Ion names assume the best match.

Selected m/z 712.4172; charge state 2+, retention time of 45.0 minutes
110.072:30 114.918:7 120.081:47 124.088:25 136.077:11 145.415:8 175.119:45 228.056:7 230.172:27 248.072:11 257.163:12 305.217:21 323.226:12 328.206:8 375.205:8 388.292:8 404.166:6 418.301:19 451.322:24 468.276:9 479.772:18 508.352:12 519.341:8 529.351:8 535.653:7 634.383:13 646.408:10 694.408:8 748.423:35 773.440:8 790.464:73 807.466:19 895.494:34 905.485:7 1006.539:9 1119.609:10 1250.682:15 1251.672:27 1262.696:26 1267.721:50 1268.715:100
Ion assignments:
120.08,immonium F
175.12,y1
257.16,y2-NH3
305.22,cleaved tag
328.21,y3-NH3
375.21,internal NFI
418.30,b1
529.35,y5
634.38,b3
748.42,b4
773.44,y7-NH3
790.46,y7
895.49,b5
905.49,y8
1006.54,y9
Match: (tmtpro)-LTDNFIAAVR (near certain)
Modifications: a TMTpro tag on the N-terminus
Elemental formula: C58[13C]7H107N15[15N]2O18
Calculated mass: 1422.8156 Da
Precursor mass error: +3.0 ppm
Explained intensity: 41%
Cleavages seen: 6 of 9
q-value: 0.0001
Taxon: Mus musculus
Neutral mass: 1422.820 Da

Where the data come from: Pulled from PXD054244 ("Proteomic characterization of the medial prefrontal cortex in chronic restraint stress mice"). The sample originates from Mus musculus. The sample: material: medial prefrontal cortex. The digest was prepared with trypsin. MS instrument: Orbitrap Fusion Lumos.